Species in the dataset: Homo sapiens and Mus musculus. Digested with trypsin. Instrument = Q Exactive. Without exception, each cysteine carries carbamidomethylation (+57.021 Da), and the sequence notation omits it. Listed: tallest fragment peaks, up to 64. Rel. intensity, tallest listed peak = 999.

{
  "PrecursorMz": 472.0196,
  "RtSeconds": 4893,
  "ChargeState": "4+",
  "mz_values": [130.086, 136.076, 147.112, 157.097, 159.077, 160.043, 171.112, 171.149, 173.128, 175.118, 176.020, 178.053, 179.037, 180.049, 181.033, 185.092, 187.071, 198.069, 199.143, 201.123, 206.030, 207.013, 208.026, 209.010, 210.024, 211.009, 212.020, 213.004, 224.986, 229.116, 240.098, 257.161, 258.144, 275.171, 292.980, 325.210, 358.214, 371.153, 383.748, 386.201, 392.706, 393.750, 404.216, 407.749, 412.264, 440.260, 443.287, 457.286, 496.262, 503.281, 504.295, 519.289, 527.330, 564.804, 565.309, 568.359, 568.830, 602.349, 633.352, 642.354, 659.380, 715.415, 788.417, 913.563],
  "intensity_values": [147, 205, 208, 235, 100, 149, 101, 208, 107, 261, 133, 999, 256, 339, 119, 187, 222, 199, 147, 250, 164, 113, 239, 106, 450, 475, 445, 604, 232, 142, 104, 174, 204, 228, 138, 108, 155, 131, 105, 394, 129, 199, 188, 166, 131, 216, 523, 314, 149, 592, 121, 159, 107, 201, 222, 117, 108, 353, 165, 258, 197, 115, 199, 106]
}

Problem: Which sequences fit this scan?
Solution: RSPVKVVFPSGEVVEQK
Confidence in the match: near certain, 99%
Also possible: none

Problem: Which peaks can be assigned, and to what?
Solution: 147.112 [y1 +K]; 275.171 [y2 +Q]; 404.216 [y3 +E]; 503.281 [y4 +V]; 602.349 [y5 +V]; 788.417 [y7 +GE]; 440.260 [b4]; 568.359 [b5 +K]; 383.748 [b7++ +VV]; 913.563 [b8 +F]; 457.286 [b8++]; 642.354 [b12++]; 130.086 [y1-NH3]; 257.161 [y2-H2O]; 258.144 [y2-NH3]; 386.201 [y3-H2O]; 325.210 [b6-H2O++]; 568.830 [b11-H2O++]; 633.352 [b12-H2O++]; 412.264 [a4]; 371.153 [internal PSGE]

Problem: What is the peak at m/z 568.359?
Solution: m/z 568.359, ion b5, the first 5 residues (RSPVK), charge 1+.

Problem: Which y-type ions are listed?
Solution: y1, y2, y3, y4, y5 and y7.

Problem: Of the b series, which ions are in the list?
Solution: b4, b5, b7, b8 and b12.